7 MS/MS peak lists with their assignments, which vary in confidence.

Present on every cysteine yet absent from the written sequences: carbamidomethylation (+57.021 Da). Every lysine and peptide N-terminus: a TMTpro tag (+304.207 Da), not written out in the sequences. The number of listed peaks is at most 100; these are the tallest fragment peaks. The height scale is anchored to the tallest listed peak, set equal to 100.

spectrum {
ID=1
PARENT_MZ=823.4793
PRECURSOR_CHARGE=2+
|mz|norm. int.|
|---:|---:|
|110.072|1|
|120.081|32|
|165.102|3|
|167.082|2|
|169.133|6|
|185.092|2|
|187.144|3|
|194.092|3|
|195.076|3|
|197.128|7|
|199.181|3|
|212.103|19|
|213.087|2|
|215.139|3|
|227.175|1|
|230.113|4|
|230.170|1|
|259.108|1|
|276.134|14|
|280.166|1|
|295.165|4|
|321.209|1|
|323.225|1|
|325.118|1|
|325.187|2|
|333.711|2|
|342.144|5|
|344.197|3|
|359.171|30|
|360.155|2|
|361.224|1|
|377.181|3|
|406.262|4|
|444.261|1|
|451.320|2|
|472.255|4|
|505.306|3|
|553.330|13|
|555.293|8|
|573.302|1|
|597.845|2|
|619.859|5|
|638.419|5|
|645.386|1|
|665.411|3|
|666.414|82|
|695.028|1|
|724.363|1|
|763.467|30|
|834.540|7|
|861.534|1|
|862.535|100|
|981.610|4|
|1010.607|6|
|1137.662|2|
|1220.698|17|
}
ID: TFLPVFQTLIY
Match confidence: 0.90
Calculated monoisotopic mass: 1644.9452 Da
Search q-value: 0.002
Order not fixed by the main ion series: F6-Q7, T8-L9, I10-Y11
Explained peaks:
862.535  b5
666.414  b3
120.081  immonium F
359.171  internal FQT-H2O
763.467  b4
212.103  internal QT-H2O
1220.698  b8-H2O
276.134  internal FQ
553.330  b2
197.128  internal PV
834.540  a5
169.133  internal PV-CO
638.419  a3
406.262  b1
472.255  internal PVFQ
230.113  internal QT
295.165  y2
215.139  internal TL
377.181  internal FQT
344.197  internal PVF
187.144  internal TL-CO
199.181  internal LI-CO
1137.662  b7
227.175  internal LI
573.302  internal PVFQT

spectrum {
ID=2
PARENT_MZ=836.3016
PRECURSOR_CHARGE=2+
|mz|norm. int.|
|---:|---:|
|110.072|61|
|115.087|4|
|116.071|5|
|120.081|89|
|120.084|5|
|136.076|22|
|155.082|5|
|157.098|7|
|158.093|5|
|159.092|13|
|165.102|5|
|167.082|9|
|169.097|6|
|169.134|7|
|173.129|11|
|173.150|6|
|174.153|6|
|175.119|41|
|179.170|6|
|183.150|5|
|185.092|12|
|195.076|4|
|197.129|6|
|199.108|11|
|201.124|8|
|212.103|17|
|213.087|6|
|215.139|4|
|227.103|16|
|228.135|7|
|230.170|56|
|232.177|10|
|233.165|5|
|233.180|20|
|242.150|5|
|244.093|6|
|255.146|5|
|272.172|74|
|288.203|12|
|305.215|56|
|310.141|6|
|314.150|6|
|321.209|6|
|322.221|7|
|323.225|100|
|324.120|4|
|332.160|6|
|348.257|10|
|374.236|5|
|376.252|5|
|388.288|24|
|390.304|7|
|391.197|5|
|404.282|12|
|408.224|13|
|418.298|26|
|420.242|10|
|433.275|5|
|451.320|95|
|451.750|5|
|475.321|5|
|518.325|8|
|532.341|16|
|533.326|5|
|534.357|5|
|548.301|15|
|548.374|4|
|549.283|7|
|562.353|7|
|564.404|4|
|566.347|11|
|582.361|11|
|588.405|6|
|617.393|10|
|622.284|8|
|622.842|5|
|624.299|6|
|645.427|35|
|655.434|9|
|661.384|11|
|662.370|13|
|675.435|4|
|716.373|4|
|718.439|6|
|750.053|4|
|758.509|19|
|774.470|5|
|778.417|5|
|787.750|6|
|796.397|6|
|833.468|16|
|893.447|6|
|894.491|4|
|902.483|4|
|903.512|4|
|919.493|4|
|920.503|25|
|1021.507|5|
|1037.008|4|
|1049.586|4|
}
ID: not identified

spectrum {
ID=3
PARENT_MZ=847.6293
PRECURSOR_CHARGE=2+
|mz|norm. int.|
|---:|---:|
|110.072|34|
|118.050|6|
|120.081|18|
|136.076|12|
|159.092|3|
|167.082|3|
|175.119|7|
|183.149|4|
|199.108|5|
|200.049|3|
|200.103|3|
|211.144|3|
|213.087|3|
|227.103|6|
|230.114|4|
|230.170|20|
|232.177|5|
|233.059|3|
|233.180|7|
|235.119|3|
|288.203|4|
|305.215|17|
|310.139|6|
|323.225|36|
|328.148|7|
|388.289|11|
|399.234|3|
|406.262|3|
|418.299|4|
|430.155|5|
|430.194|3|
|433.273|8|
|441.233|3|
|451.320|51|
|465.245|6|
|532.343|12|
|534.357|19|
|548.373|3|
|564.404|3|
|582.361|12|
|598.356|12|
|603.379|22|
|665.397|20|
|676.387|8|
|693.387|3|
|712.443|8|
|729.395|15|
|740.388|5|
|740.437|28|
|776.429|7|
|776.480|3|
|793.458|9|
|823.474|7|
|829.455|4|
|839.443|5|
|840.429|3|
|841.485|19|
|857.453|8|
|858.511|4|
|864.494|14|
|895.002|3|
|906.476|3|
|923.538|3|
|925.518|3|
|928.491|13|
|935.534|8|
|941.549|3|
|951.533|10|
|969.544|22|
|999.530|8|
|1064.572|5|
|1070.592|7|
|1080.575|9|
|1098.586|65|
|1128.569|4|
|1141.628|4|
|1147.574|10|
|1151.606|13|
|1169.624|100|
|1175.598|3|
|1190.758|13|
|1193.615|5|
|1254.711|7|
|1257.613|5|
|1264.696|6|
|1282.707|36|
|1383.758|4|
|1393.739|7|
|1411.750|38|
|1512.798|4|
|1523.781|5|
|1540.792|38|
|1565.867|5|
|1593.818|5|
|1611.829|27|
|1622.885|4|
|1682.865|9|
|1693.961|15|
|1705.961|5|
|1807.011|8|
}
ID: no confident match

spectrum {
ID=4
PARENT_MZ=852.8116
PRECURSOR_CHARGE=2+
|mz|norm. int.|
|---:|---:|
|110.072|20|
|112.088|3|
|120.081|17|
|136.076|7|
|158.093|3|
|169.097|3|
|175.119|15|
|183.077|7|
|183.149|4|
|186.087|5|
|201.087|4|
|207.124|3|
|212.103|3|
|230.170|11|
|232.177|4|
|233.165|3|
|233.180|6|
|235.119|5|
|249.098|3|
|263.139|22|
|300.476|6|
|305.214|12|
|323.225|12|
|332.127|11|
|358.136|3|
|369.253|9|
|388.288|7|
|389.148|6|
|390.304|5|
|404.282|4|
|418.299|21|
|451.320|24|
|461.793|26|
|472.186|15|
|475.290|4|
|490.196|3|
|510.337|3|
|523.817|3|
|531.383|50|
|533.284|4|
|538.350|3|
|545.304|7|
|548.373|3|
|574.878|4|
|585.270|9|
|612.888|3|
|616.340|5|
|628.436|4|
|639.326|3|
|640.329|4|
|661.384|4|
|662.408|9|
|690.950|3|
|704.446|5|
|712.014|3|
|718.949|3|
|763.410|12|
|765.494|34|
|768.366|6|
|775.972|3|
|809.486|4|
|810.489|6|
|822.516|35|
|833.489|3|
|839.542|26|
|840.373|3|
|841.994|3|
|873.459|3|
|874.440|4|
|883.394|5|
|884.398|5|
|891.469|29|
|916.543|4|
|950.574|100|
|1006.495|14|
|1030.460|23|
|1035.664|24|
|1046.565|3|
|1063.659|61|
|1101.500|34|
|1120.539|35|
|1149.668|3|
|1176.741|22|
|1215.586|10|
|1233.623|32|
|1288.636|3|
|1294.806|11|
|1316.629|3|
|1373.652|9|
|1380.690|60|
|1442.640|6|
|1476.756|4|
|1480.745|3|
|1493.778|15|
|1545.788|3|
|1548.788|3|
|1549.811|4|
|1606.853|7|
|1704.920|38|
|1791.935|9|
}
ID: unassigned

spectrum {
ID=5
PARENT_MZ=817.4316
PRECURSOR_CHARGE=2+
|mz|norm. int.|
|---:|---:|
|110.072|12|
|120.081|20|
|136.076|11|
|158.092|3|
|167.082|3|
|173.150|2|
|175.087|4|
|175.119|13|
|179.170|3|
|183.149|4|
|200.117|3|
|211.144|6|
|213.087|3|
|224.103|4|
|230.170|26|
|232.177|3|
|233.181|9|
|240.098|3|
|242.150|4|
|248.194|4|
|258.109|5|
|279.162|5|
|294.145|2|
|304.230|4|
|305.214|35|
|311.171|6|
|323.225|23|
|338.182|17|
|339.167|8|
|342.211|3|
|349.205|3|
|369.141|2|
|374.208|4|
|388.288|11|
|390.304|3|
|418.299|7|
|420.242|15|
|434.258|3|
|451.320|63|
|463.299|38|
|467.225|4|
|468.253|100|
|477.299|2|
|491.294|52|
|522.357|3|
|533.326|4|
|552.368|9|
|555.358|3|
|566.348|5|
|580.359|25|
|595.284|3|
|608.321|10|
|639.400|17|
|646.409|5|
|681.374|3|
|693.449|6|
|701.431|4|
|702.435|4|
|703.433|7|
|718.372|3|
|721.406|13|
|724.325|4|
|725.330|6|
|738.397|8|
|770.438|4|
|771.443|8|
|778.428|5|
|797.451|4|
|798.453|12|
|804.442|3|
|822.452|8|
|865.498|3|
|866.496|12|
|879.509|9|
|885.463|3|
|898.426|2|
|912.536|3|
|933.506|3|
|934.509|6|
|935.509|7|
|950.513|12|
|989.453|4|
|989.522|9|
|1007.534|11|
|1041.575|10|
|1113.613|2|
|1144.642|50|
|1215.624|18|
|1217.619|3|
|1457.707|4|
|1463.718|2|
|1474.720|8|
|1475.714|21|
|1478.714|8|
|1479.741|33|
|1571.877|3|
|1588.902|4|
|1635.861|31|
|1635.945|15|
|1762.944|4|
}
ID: none found

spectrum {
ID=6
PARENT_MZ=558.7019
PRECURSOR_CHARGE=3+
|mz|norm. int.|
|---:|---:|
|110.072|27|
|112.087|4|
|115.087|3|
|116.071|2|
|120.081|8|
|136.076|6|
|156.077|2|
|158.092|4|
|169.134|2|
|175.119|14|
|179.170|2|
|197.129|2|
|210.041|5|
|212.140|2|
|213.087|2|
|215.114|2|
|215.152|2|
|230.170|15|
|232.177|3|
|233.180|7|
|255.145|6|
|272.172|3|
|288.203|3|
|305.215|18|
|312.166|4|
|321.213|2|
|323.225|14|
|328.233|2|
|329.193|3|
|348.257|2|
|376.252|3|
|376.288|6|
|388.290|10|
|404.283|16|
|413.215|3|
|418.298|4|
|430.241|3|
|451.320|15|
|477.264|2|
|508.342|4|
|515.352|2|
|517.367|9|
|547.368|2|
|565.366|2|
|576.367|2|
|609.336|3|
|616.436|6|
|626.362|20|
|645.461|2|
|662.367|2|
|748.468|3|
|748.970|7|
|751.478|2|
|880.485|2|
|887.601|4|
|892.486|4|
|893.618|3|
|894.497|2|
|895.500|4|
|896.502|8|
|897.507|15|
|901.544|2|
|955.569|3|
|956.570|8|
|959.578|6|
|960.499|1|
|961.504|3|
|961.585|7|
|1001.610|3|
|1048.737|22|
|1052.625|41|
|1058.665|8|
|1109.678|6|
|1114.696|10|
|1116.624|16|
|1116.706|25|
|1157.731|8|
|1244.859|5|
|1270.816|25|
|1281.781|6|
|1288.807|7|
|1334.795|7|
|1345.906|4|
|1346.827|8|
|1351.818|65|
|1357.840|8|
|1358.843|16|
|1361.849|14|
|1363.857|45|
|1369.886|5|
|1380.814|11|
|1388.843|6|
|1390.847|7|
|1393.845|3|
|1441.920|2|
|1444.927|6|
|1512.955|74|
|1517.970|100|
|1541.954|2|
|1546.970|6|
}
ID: no confident match

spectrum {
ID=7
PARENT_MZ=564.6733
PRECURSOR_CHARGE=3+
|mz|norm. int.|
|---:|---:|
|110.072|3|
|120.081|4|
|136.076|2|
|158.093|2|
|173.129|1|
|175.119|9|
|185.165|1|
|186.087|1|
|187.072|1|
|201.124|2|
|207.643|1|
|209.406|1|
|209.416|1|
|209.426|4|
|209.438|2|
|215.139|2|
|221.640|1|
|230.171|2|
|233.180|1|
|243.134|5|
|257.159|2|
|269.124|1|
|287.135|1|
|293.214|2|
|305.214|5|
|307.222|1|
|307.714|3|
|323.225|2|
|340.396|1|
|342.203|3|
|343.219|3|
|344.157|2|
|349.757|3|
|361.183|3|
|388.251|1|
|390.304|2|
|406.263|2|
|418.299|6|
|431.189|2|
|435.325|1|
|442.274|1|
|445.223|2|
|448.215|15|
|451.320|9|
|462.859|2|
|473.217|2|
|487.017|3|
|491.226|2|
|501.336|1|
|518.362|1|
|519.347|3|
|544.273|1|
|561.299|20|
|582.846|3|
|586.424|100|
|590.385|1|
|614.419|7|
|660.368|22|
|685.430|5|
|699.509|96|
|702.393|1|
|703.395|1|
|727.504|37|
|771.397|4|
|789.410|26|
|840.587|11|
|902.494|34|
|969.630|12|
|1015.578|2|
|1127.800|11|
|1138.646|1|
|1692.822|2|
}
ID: none found

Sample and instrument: Organism: Python bivittatus. The study asks how post-prandial cardiac hypertrophy in Burmese pythons regresses during fasting after a meal. Python ventricular tissue from several feeding timepoints (2 pythons per timepoint, 2 preparations per ventricle) was profiled by TMT-based proteomics alongside transcriptomics, and FoxO1 function was tested in cultured cardiomyocytes treated with post-fed python plasma. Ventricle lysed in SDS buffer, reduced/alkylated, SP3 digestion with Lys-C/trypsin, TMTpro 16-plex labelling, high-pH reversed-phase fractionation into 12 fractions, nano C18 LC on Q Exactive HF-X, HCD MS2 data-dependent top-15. Proteins were digested with trypsin. These spectra were measured on Q Exactive HF-X. Fragment m/z values are singly charged equivalents where a charge could be assigned, and as recorded otherwise.